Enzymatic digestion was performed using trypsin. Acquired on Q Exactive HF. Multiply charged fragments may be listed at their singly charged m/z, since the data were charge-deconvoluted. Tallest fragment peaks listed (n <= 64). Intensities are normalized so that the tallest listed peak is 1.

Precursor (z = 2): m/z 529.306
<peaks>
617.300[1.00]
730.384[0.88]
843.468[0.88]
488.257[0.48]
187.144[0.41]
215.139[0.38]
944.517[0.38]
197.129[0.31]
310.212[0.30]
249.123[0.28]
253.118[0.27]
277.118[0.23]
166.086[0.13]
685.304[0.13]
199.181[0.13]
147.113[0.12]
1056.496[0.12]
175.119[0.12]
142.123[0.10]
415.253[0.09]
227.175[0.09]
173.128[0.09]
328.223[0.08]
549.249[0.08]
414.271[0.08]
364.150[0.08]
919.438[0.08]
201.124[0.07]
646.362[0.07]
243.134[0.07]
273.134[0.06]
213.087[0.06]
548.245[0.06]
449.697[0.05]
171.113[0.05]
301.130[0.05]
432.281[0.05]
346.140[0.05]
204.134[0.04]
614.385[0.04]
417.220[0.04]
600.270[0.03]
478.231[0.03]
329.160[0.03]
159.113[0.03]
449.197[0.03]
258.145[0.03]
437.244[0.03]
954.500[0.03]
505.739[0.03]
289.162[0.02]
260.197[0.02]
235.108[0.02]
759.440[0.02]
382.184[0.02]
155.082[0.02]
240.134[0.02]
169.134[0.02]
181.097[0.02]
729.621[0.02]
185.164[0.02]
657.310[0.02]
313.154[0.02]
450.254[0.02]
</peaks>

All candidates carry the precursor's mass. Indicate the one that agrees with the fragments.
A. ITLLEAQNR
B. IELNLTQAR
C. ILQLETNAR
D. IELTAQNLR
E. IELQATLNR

A - ITLLEAQNR.

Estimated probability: 0.99
What each peak is:
175.119 y1
187.144 a2
197.129 b2-H2O
199.181 int LL-CO
215.139 b2
227.175 int LL
243.134 int LE
289.162 y2
310.212 b3-H2O
328.223 b3
417.220 y3
488.257 y4
600.270 y5-NH3
617.300 y5
730.384 y6
843.468 y7
944.517 y8